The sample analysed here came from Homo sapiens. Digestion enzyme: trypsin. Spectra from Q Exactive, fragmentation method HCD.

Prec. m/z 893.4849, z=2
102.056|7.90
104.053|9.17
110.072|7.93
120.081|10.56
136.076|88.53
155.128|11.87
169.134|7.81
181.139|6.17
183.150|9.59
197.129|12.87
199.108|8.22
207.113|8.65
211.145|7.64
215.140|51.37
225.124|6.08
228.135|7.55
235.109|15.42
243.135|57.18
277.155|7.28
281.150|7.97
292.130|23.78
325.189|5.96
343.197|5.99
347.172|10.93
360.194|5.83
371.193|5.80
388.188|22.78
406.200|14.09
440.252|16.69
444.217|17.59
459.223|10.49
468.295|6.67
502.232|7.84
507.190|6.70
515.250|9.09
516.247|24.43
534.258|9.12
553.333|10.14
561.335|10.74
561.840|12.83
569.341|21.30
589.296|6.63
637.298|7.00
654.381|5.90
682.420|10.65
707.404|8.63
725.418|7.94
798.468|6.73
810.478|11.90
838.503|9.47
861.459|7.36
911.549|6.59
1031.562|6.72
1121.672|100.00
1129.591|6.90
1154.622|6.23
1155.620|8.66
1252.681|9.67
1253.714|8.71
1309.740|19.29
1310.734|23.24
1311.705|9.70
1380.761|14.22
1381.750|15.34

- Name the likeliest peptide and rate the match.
  ELYAGMPTIQITALEK[+8.0142] - 99%

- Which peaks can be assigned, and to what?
  a1: 102.06
imm(M): 104.05
imm(Y): 136.08
y1: 155.13
int(PT): 199.11
int(YA-CO): 207.11
a2: 215.14
b2-H2O: 225.12
int(YA): 235.11
b2: 243.14
int(LY): 277.16
int(YAG): 292.13
int(TIQ-H2O): 325.19
int(TIQ): 343.20
b3-H2O: 388.19
b3: 406.20
int(PTIQ): 440.25
b4-H2O: 459.22
y4: 468.30
b5-H2O: 516.25
b5: 534.26
int(PTIQI): 553.33
y10 2+: 561.34
y10 2+ 13C: 561.84
y5: 569.34
int(PTIQIT): 654.38
y6: 682.42
y7: 810.48
y10: 1121.67
y11: 1252.68
y12: 1309.74
y12 13C: 1310.73
y13: 1380.76

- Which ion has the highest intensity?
  m/z 1121.672 is assigned as y10, that is, the last 10 residues (PTIQITALEK), charge 1+.

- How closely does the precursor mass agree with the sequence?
  Error in ppm: +4.4 (calculated m/z 893.4810).

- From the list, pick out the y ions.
  y1, y4, y5, y6, y7, y10, y11, y12 and y13.